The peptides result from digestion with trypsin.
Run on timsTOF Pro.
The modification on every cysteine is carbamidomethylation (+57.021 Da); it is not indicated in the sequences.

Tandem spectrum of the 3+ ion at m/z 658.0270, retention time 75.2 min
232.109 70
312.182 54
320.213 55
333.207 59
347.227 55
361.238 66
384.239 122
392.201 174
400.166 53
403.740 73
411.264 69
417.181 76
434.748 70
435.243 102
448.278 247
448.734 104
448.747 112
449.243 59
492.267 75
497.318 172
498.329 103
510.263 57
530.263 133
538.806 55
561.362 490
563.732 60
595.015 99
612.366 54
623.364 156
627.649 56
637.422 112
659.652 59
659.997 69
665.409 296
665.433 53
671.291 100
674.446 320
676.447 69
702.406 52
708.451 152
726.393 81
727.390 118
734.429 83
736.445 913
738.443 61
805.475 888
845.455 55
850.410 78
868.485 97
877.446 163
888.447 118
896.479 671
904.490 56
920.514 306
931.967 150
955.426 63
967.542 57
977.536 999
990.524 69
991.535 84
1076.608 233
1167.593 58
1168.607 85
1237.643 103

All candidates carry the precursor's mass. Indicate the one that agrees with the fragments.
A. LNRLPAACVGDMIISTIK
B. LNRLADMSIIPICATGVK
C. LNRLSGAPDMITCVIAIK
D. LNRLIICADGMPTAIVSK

Answer: A
Matched fragment ions of the b and y series: 17 for A, 3 for B, 3 for C and 3 for D.

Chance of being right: 99%
Ions assigned:
333.207: b6^2
361.238: y3
384.239: b3
400.166: internal PAAC
417.181: internal GDMI
448.278: y4
448.747: b8^2
497.318: b4
538.806: y10^2
561.362: y5
665.409: b6
674.446: y6
708.451: a7
736.445: b7
805.475: y7
868.485: a8
896.479: b8
904.490: b17-18^2
920.514: y8
977.536: y9
1076.608: y10
1167.593: b11